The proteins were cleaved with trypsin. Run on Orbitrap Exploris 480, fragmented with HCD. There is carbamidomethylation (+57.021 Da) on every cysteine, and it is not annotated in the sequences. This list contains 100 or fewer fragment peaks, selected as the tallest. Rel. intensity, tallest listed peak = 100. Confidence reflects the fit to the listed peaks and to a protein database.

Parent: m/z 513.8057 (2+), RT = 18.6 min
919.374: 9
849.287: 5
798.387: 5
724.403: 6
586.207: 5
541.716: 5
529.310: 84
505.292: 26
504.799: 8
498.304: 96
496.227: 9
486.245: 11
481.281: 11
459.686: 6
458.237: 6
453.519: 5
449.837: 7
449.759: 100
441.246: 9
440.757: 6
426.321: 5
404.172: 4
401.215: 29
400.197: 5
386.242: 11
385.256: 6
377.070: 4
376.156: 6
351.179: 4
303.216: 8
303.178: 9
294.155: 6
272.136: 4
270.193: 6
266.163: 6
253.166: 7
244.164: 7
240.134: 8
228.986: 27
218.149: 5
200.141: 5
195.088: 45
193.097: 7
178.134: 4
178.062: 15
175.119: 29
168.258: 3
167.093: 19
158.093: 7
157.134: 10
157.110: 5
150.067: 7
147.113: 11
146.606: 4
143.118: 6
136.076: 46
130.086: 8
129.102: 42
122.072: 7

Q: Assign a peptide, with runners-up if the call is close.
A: RLLDPERK
Reliability: highly likely

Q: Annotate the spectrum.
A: y1-H2O 129.102; y1-NH3 130.086; y1 147.113; b2-NH3 253.166; b2 270.193; y2 303.216; b7++ 440.757; b4-NH3 481.281; b4 498.304; prec-H2O++ 504.799; prec-NH3++ 505.292; y4 529.310; b6 724.403

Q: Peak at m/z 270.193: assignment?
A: The ion at m/z 270.193 is b2, corresponding to the first 2 residues (RL), charge 1+.

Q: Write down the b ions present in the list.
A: b2, b4, b6 and b7.